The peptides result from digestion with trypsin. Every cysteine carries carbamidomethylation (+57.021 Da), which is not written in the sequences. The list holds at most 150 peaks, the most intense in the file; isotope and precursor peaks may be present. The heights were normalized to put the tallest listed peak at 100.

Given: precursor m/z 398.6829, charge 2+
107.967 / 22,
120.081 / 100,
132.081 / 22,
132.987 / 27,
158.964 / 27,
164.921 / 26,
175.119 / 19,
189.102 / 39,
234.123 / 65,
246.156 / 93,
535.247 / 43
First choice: NFDSSAR
Reliability: 95%
Alternatives: none
Elemental formula: C32H49N11O13
Calculated monoisotopic mass: 795.3511 Da
Mass error: +0.1 ppm
Bonds covered: 3 of 6
Measured neutral mass: 795.351 Da
Cleavage: one end was not made by the enzyme
Fragment matches: 120.081 immonium F, 175.119 y1+, 234.123 a2+, 246.156 y2+, 535.247 y5+